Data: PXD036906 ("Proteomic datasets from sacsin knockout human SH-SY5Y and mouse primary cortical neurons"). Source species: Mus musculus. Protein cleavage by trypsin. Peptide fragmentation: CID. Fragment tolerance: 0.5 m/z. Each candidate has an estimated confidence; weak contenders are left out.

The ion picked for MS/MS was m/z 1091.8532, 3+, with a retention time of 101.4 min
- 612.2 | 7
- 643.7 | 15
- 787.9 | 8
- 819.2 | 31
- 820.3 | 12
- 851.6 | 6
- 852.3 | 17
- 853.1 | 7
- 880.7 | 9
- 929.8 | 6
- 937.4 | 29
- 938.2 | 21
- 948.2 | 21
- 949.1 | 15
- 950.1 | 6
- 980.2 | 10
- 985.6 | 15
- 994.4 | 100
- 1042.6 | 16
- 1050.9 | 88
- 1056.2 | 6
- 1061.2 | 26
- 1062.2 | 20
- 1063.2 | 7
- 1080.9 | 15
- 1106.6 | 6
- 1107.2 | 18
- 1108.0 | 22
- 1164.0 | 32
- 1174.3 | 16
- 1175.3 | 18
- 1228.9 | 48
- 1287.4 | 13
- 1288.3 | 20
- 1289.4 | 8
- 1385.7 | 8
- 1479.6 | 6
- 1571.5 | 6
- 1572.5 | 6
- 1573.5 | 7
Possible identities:
1. [+229.1629]-SPVVFC[+57.0215]HNDC[+57.0215]QEGNILLLEGQENSER	99%
Chemical formula: C134[13C]4H218N39[15N]O48S2
Calculated monoisotopic mass: 3272.5393 Da
Backbone bonds with an ion: 11 of 25
Protein match: Choline kinase alpha (Chka, O54804)
Protein positions: 294-319
Taxon: Mus musculus
Residues the ladder does not order: P2-V4, F5-H7, N8-E12, G20-R26
Labelled peaks: b16++ at 1050.9 | b18++ at 1164.0 | y7 at 819.2 | b14++ at 937.4 | y9 at 1061.2 | y8 at 948.2 | y9 isotope at 1062.2 | b17++ at 1107.2 | b12++ at 852.3 | y10 at 1174.3 | y8 isotope at 949.1 | y11 at 1287.4 | y7 isotope at 820.3 | b13++ at 880.7 | b4 at 612.2 | y14 isotope at 1572.5 | y14 at 1571.5 | b7 at 1056.2 | y25++ at 1479.6